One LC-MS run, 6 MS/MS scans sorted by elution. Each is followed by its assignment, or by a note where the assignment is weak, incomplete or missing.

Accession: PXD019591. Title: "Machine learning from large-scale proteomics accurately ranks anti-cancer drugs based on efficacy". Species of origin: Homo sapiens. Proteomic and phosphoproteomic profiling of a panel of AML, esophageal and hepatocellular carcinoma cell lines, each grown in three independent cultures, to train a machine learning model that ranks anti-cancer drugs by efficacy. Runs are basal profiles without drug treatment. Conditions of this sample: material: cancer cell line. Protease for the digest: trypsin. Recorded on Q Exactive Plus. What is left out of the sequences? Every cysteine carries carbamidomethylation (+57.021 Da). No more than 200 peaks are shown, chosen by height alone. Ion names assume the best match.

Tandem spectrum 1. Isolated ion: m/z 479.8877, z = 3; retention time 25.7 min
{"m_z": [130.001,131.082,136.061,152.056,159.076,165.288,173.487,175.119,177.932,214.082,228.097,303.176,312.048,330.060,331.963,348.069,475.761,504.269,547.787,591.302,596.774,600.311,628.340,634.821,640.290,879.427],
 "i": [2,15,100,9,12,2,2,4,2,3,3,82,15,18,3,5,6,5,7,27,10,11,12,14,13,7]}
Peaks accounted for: a2 = 131.082 | b2 = 159.076 | y1 = 175.119 | b3-H2O = 228.097 | y2 = 303.176 | y8-H3PO4++ = 475.761 | y9-H3PO4++ = 504.269 | y10-H3PO4++ = 547.787 | y11-H3PO4++ = 591.302 | y10++ = 596.774 | y5 = 628.340 | y12-H3PO4++ = 634.821 | y11++ = 640.290
Peptide call: ASSSGPRS(ph)PLDQR (firm)
PTMs: phosphorylation on S8
Precursor error: +0.2 ppm
Source protein: Chromodomain-helicase-DNA-binding protein 1 (CHD1, O14646)
Order taken from the database: A1-S2, S4-S8, P9-D11

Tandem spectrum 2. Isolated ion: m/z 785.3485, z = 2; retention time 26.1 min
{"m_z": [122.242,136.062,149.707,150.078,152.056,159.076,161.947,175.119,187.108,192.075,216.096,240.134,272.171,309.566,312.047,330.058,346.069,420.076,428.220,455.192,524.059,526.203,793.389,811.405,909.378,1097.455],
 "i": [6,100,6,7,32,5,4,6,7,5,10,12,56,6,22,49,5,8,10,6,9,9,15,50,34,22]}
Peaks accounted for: b2 = 159.076 | y1 = 175.119 | internal-SV = 187.108 | internal-SQ = 216.096 | b3-H2O = 240.134 | y2 = 272.171 | y4-H3PO4 = 428.220 | y8++ = 455.192 | y4 = 526.203 | y8-H3PO4 = 811.405 | y8 = 909.378 | y10 = 1097.455
Peptide call: ASVSQTSPQSASS(ph)PR (fair); ASVSQTSPQSAS(ph)SPR (speculative)
Positional isomers that this scan does not fully resolve.
Source protein: RB1-inducible coiled-coil protein 1 (RB1CC1, Q8TDY2)

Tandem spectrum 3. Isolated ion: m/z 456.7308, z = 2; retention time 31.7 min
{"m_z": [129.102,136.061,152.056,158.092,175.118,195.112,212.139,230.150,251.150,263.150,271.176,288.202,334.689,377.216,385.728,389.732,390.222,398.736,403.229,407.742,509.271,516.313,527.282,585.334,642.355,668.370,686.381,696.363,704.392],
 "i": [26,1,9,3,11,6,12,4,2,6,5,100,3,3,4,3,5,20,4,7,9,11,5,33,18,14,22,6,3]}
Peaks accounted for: y1-NH3 = 158.092 | y1 = 175.118 | b2-H2O = 212.139 | b2 = 230.150 | y2-NH3 = 271.176 | y2 = 288.202 | y3 = 403.229 | p-H3PO4++ = 407.742 | y4 = 516.313 | b5-H3PO4 = 527.282 | y5-H3PO4 = 585.334 | y6-H3PO4 = 686.381
Peptide call: KTS(ph)LDLR (firm)
PTMs: phosphorylation on S3
Precursor error: -0.8 ppm
Source protein: Ankyrin repeat domain-containing protein 2 (ANKRD2, Q9GZV1)
Order taken from the database: K1-T2

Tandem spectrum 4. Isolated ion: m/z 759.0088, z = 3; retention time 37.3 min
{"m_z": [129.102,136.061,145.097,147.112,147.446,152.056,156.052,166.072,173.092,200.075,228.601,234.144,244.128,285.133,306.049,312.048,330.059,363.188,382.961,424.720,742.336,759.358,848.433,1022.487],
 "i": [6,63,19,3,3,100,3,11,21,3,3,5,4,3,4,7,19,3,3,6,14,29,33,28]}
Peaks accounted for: y1-H2O = 129.102 | a2 = 145.097 | y1 = 147.112 | b2 = 173.092 | y2 = 234.144 | b3 = 244.128 | y3 = 363.188 | y8++ = 424.720 | y8 = 848.433 | y10 = 1022.487
Peptide call: TAANKS(ph)PCETISSPSSTLESK (fair); TAANKSPCET(ph)ISSPSSTLESK (speculative)
Positional isomers that this scan does not fully resolve.
Source protein: Protein TANC1 (TANC1, Q9C0D5)

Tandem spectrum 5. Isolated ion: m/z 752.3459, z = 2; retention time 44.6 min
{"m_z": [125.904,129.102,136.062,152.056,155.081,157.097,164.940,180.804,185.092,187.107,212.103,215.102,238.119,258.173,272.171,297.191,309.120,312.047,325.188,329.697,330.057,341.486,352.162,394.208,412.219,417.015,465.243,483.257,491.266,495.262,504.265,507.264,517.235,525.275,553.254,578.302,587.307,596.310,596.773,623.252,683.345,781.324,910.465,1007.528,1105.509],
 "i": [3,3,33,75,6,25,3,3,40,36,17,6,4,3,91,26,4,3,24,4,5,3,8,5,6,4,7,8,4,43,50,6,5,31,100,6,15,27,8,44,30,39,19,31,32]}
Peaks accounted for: internal-PG = 155.081 | internal-PS-CO = 157.097 | internal-PS = 185.092 | a2 = 187.107 | internal-PGG = 212.103 | b2 = 215.102 | y2 = 272.171 | internal-PGGL = 325.188 | internal-PGGLS = 412.219 | internal-PGGLSA = 483.257 | y11-H3PO4++ = 504.265 | y5-H3PO4 = 525.275 | b6 = 553.254 | y6-H3PO4 = 596.310 | y12++ = 596.773 | y5 = 623.252 | y7-H3PO4 = 683.345 | y7 = 781.324 | y10-H3PO4 = 910.465 | y11-H3PO4 = 1007.528 | y11 = 1105.509
Peptide call: DVPSPGGLSAPSS(ph)PR (good); DVPSPGGLSAPS(ph)SPR (speculative)
Positional isomers that this scan does not fully resolve.
PTMs: phosphorylation on S13
Precursor error: +0.4 ppm
Source protein: Beta/gamma crystallin domain-containing protein 2 (CRYBG2, Q8N1P7)
Order taken from the database: D1-V2, P5-G6, G7-L8, S9-A10, P11-S13, P14-R15

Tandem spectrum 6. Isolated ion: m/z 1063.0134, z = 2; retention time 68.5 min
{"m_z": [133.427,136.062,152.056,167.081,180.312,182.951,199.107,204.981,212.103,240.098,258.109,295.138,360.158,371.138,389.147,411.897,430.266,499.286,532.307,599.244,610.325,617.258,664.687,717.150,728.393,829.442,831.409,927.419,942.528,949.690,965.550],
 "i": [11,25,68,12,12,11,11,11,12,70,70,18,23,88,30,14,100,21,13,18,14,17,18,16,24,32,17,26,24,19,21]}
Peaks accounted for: b2-H2O = 240.098 | b2 = 258.109 | internal-MID = 360.158 | b3-H2O = 371.138 | b3 = 389.147 | y4 = 430.266 | y5-H3PO4 = 499.286 | b5-H2O = 599.244 | b5 = 617.258 | y7-H3PO4 = 728.393 | y8-H3PO4 = 829.442 | y8 = 927.419 | y9-H3PO4 = 942.528
Peptide call: EQMIDLQNLLTTQS(ph)PSVK (good)
PTMs: phosphorylation on S14
Precursor error: -2.4 ppm
Source protein: U3 small nucleolar RNA-associated protein 14 homolog A (UTP14A, Q9BVJ6)
Order taken from the database: E1-Q2, I4-D5, L6-L10, T11-S14, P15-K18